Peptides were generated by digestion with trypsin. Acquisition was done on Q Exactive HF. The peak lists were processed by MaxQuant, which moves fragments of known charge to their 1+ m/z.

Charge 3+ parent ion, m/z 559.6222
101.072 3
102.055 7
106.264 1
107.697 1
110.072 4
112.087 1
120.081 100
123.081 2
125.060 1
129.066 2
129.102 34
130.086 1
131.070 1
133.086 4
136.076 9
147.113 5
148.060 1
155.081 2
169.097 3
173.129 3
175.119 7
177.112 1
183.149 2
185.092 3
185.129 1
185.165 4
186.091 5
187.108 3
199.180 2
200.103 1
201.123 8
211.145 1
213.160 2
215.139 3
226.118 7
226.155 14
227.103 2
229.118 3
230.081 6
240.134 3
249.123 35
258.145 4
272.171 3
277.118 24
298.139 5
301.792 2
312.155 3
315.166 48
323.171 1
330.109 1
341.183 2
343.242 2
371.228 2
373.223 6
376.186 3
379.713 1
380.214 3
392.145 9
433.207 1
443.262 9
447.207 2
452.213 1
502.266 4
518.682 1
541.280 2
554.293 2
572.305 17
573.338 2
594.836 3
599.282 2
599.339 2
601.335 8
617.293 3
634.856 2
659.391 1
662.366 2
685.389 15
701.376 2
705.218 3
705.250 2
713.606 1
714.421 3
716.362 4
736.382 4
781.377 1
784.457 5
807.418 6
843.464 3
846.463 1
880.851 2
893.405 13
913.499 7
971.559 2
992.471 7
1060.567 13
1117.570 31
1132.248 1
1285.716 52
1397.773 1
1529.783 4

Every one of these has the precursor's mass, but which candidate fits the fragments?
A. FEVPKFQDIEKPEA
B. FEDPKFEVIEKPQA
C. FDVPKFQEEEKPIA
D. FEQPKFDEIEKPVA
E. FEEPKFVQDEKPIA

B; FEDPKFEVIEKPQA. Matched b and y ions by option: 4 for A, 16 for B, 1 for C, 2 for D and 2 for E.

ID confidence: high
Peaks accounted for:
ion	m/z
imm. F	120.081
y11	1285.716
y3	315.166
a2	249.123
b2	277.118
y5	572.305
y6	685.389
internal-PK	226.155
b7	893.405
y9	1060.567
y4	443.262
b3	392.145
internal-EV-28	201.123
internal-PKFEV	601.335
internal-PQ	226.118
b8	992.471
imm. E	102.055
y8	913.499
internal-PKF	373.223
y7	784.457
y3-17	298.139
internal-EK	258.145
y13	1529.783
internal-PKFE	502.266
internal-VI-28	185.165
internal-FEV	376.186
y10(2+)	594.836
internal-PKFEVI	714.421
internal-EV	229.118
internal-EK-18	240.134
imm. Q	101.072
b5	617.293
internal-IEK	371.228
internal-DPK	341.183
b7(2+)	447.207
b5-18	599.282
internal-VI	213.160
y5-18	554.293
y2-18	200.103